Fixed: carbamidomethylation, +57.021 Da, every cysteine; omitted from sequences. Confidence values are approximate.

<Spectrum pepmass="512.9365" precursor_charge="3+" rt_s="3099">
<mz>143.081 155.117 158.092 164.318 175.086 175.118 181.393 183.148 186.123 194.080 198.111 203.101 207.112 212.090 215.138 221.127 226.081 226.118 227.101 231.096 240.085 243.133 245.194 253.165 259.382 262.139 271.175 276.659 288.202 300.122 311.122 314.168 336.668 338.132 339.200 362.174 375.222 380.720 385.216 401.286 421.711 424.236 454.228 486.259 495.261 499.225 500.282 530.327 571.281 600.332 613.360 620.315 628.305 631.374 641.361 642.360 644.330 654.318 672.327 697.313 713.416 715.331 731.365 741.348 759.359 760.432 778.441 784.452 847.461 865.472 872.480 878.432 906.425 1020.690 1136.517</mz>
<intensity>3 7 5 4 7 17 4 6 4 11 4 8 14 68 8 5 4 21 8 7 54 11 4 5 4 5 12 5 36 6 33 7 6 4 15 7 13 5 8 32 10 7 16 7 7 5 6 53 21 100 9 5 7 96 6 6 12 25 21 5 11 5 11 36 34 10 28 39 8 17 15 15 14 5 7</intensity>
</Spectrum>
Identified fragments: y(1) +R = 175.118 | y(2) +L = 288.202 | y(3) +I = 401.286 | y(4) +E = 530.327 | y(5) +T = 631.374 | y(6) +F = 778.441 | y(7) +S = 865.472 | b(3) +LRD = 385.216 | b(5) +EG = 571.281 | b(6) +T = 672.327 | b(6) 2+ = 336.668 | b(7) +S = 759.359 | b(8) +F = 906.425 | b(10) +TE = 1136.517 | y(1)-NH3 = 158.092 | y(2)-NH3 = 271.175 | y(5)-H2O = 613.360 | y(6)-H2O = 760.432 | y(6)-H2O 2+ = 380.720 | y(7)-H2O = 847.461 | y(7)-H2O 2+ = 424.236 | b(2)-NH3 = 253.165 | b(6)-H2O = 654.318 | b(7)-H2O = 741.348 | a(6) = 644.330 | a(7) = 731.365 | a(8) = 878.432 | internal TE-CO = 203.101 | internal EI-CO = 215.138 | internal TE = 231.096 | internal EI = 243.133
Top hit: LRDEGTSFTEILR - 0.99
Mods: none
Elemental formula: C66H109N19O23
Share of listed intensity explained: 50%
Bond coverage: 9 of 12
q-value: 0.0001

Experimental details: Cleavage enzyme: trypsin. The instrument was Orbitrap Fusion Lumos, and the fragmentation method was HCD.